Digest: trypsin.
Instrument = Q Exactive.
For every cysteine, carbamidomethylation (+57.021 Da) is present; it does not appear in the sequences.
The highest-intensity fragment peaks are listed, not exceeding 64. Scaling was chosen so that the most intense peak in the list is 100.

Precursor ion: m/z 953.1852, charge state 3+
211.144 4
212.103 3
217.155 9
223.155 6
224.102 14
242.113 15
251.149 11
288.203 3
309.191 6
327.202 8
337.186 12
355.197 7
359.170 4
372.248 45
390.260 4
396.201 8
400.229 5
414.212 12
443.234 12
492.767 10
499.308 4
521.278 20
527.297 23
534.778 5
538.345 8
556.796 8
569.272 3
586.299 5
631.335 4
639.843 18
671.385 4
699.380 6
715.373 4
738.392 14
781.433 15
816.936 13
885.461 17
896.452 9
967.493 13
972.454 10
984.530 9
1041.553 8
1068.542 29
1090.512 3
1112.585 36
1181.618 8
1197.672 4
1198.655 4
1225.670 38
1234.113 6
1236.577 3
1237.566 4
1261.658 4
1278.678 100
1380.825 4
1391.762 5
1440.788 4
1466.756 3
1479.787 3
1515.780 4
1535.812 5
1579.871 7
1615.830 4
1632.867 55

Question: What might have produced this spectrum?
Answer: HLYIPNFVGALPGSLPITADNEHLLR
Probability: 99%

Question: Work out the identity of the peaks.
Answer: 211.14 -> internal-IP; 212.10 -> internal-PN; 223.16 -> a2; 224.10 -> internal-PGS-H2O; 242.11 -> internal-PGS; 251.15 -> b2; 288.20 -> y2; 355.20 -> internal-LPGS; 359.17 -> internal-PNF; 396.20 -> b3-H2O; 414.21 -> b3; 443.23 -> b7²⁺; 492.77 -> b8²⁺; 521.28 -> b9²⁺; 527.30 -> b4; 534.78 -> y9²⁺; 538.35 -> y4; 556.80 -> b10²⁺; 586.30 -> internal-PNFVGA; 631.34 -> y11-NH3²⁺; 639.84 -> y11²⁺; 738.39 -> b6; 781.43 -> y6; 816.94 -> y15²⁺; 885.46 -> b7; 896.45 -> y7; 967.49 -> y8; 984.53 -> b8; 1041.55 -> b9; 1068.54 -> y9; 1112.59 -> b10; 1181.62 -> y10; 1197.67 -> a11; 1225.67 -> b11; 1261.66 -> y11-NH3; 1278.68 -> y11; 1391.76 -> y12; 1535.81 -> y14; 1579.87 -> b15; 1615.83 -> y15-NH3; 1632.87 -> y15

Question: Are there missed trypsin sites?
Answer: No missed sites.

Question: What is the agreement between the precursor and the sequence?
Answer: Calculated m/z 953.1835 implies an error of +1.8 ppm.

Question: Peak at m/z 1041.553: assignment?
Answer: m/z 1041.553 is labelled b9, which refers to the first 9 residues (HLYIPNFVG), charge 1+.